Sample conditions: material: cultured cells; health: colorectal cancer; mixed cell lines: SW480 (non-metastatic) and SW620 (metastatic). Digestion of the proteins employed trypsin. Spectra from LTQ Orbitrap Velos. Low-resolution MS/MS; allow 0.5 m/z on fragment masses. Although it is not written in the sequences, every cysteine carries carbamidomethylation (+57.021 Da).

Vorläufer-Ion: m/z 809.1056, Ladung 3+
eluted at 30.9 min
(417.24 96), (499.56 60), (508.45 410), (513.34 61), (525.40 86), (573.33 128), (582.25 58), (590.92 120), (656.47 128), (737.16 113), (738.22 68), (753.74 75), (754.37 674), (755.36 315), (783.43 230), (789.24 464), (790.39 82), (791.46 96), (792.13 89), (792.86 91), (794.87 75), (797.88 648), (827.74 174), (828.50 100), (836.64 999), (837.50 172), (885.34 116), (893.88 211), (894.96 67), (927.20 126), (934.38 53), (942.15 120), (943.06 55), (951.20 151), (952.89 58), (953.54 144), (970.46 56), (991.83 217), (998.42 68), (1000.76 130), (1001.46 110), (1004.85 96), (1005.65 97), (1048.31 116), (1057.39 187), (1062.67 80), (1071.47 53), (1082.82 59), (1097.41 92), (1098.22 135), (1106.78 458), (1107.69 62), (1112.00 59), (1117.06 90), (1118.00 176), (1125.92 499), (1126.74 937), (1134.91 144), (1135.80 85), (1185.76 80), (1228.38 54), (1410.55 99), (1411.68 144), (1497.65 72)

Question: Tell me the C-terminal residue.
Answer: R, arginine.

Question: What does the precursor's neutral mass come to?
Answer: 2424.295 Da, from (m/z − 1.00728) × 3.

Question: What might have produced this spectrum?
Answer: GRVLVNDAQKVTEGQQERLER (confident)

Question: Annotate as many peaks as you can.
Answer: y_3 417.24; y_8++ or b_5-NH3 508.45; b_5 525.40; y_4 573.33; b_11++ 590.92; y_12++ 737.16; b_7 754.37; b_7 13C 755.36; y_13-H2O++ 792.13; y_14++ 836.64; y_15++ 893.88; b_17++ 927.20; y_16-H2O++ 942.15; y_16++ 951.20; b_9 953.54; y_8-NH3 998.42; y_17++ 1000.76; b_18++ 1004.85; y_18++ 1057.39; y_19++ 1106.78; b_20-H2O++ 1117.06; b_20++ 1125.92; b_13 1410.55

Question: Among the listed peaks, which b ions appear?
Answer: b5, b7, b9, b11, b13, b17, b18 and b20.

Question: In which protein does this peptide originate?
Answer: Transcription intermediary factor 1-beta (TRIM28, Q13263), residues 310 to 330.

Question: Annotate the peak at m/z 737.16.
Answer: For m/z 737.16, the assignment is y_12++: the last 12 residues (KVTEGQQERLER), charge 2+.